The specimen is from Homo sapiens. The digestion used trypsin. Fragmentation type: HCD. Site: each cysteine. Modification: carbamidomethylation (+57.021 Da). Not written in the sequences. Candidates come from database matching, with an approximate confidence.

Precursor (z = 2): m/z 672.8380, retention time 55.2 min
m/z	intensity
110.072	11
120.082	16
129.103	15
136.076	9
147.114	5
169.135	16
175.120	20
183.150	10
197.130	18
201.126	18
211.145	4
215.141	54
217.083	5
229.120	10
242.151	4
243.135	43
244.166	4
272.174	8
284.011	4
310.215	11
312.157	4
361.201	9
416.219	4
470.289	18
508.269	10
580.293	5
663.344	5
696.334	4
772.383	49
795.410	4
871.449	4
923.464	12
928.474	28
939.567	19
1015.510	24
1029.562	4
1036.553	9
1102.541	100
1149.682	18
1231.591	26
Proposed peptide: IESSGVTYFWR [99%]
PTMs: none | Elemental formula: C63H89N15O18 | Share of listed intensity explained: 65% | Protein match: General transcription factor 3C polypeptide 4 (GTF3C4, Q9UKN8) | Organism: Homo sapiens
Annotated peaks:
- 120.082: immonium F
- 136.076: immonium Y
- 175.120: y1
- 201.126: int. VT
- 215.141: a2
- 217.083: int. ES
- 243.135: b2
- 312.157: b3-18
- 361.201: y2
- 508.269: y3
- 772.383: y5
- 871.449: y6
- 928.474: y7
- 1015.510: y8
- 1102.541: y9
- 1231.591: y10